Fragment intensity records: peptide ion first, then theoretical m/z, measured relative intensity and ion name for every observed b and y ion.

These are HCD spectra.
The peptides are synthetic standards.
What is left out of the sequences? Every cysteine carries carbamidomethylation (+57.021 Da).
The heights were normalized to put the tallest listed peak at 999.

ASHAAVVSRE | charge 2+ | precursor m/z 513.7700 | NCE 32
148.060 | 37 (y1);
159.076 | 20 (b2);
296.135 | 469 (b3);
367.172 | 260 (b4);
391.194 | 87 (y3);
434.735 | 877 (y8++);
438.210 | 131 (b5);
440.243 | 25 (b9++);
478.251 | 215 (y9++);
490.262 | 215 (y4);
537.278 | 64 (b6);
589.330 | 314 (y5);
636.346 | 15 (b7);
660.367 | 848 (y6);
731.405 | 999 (y7);
868.464 | 54 (y8)

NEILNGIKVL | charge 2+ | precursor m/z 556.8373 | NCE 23
132.102 | 190 (y1);
231.170 | 293 (y2);
244.093 | 999 (b2);
357.177 | 799 (b3);
359.265 | 338 (y3);
435.295 | 49 (y8++);
441.756 | 142 (b8++);
470.261 | 181 (b4);
472.349 | 39 (y4);
491.290 | 309 (b9++);
499.816 | 24 (y9++);
529.371 | 193 (y5);
584.304 | 60 (b5);
641.325 | 68 (b6);
643.414 | 544 (y6);
754.409 | 294 (b7);
756.498 | 989 (y7);
869.582 | 759 (y8);
882.504 | 163 (b8);
981.573 | 245 (b9);
998.624 | 26 (y9)

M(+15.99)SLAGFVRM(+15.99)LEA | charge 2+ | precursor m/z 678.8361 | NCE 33
219.098 | 24 (y2);
235.075 | 897 (b2);
348.159 | 999 (b3);
419.196 | 164 (b4);
439.731 | 33 (b8++);
476.217 | 52 (b5);
479.217 | 11 (y4);
513.249 | 112 (b9++);
561.802 | 7 (y10++);
569.791 | 14 (b10++);
623.286 | 18 (b6);
634.312 | 19 (b11++);
635.318 | 144 (y5);
734.387 | 142 (y6);
878.455 | 32 (b8);
881.455 | 102 (y7);
938.476 | 530 (y8);
1009.514 | 518 (y9);
1025.491 | 24 (b9);
1122.598 | 127 (y10);
1138.575 | 29 (b10);
1209.630 | 48 (y11)

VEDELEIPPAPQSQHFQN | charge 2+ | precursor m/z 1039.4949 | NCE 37
229.118 | 309 (b2);
344.145 | 365 (b3);
473.188 | 200 (b4);
545.247 | 197 (y4);
586.272 | 168 (b5);
715.314 | 109 (b6);
985.449 | 498 (y8);
1056.486 | 169 (y9);
1153.538 | 171 (y10);
1250.591 | 999 (y11)

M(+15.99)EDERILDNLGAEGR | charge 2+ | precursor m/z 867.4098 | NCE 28
175.119 | 35 (y1);
232.140 | 160 (y2);
277.085 | 15 (b2);
361.183 | 18 (y3);
489.242 | 30 (y5);
602.326 | 26 (y6);
607.336 | 172 (y11++);
671.857 | 999 (y12++);
716.369 | 676 (y7);
729.371 | 170 (y13++);
793.892 | 28 (y14++);
831.396 | 67 (y8);
903.424 | 25 (b7);
944.480 | 60 (y9);
1018.451 | 362 (b8);
1057.564 | 56 (y10);
1245.578 | 24 (b10);
1302.599 | 17 (b11);
1502.679 | 64 (b13)

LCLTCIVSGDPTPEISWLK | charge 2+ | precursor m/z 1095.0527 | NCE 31
147.113 | 101 (y1);
260.197 | 122 (y2);
274.122 | 386 (b2);
387.206 | 146 (b3);
446.276 | 148 (y3);
488.254 | 190 (b4);
533.308 | 427 (y4);
646.392 | 135 (y5);
648.284 | 266 (b5);
761.368 | 148 (b6);
860.437 | 123 (b7);
872.488 | 450 (y7);
1070.588 | 999 (y9);
1185.615 | 111 (y10);
1242.636 | 428 (y11);
1329.668 | 770 (y12);
1428.737 | 532 (y13);
1541.821 | 141 (y14);
1701.852 | 90 (y15)

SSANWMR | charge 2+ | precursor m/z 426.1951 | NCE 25
175.071 | 300 (b2);
175.119 | 177 (y1);
306.159 | 183 (y2);
339.163 | 41 (y5++);
360.151 | 20 (b4);
382.679 | 28 (y6++);
492.239 | 406 (y3);
606.282 | 703 (y4);
677.319 | 999 (y5);
764.351 | 183 (y6)